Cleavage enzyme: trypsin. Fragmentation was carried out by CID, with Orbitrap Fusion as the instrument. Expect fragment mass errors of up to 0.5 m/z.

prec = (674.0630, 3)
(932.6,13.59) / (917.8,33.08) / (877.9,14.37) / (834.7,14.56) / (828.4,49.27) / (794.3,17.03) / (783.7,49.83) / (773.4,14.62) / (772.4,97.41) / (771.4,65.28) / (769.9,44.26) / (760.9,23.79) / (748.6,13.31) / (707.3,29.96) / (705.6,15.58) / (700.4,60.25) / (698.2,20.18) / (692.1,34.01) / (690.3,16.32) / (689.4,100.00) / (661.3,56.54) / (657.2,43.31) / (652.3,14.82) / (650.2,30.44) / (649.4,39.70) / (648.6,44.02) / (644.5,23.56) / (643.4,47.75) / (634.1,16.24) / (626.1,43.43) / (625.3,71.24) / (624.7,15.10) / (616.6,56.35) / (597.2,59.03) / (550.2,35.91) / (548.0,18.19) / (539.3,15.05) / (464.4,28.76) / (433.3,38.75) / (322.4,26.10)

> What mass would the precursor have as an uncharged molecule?
The value is 2019.167 Da, the product of (m/z − 1.00728) and 3.

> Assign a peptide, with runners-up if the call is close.
[TMT6plex]-QLWNPPQVQGPLGK[TMT6plex] (confidence 99%)

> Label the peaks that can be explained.
433.3 = y2 | 643.4 = y4 | 322.4 = y4^2 | 700.4 = y5 | 828.4 = y6 | 464.4 = y7^2 | 657.2 = b3 | 771.4 = b4 | 597.2 = b8^2 | 661.3 = b9^2 | 689.4 = b10^2 | 794.3 = b12^2 | 625.3 = y10^2 or y4-H2O | 644.5 = y4 M+1

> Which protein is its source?
Nonsense-mediated mRNA decay factor SMG7 (SMG7, Q92540), residues 799 to 812.

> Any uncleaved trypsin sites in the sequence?
No missed cleavages.

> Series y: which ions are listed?
y2, y4, y5, y6 and y7.

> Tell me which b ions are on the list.
b3, b4, b8, b9, b10 and b12.